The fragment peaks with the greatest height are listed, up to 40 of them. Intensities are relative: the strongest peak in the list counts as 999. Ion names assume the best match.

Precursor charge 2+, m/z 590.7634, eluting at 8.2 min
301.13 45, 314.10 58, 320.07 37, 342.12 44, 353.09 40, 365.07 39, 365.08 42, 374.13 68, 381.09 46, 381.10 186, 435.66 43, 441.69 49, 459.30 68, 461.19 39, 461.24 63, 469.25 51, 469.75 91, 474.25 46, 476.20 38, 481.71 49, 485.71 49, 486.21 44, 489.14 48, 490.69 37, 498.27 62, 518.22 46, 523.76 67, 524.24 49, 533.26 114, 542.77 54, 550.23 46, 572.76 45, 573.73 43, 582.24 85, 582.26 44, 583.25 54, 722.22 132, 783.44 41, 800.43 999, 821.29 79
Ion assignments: {"y4": 459.30, "y7 +PDE": 800.43, "y8^2+ +H": 469.25, "b2 +Y(ph)H": 381.10, "b5 +PDE": 722.22, "b6 +V": 821.29}
ID: Y(ph)HPDEVGKR, very high
Modified residues: phosphorylation on Y1 | Formula: C48H74N15O18P | Theoretical neutral mass: 1179.5074 Da | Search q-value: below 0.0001 | From protein: Serrate RNA effector molecule homolog (SRRT, Q9BXP5) | Protein's organism: Homo sapiens | Observed mass: 1179.512 Da | Order not fixed by the main ion series: P3-E5, G7-R9

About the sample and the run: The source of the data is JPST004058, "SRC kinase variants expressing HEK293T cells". Species sampled: Homo sapiens. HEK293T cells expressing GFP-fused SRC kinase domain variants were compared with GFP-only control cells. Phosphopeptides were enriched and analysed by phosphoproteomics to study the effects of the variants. Sample conditions: strain: HEK293T; material: cell lysate; extract: TiO2 phosphopeptide enrichment. The peptides come from proteins digested with trypsin.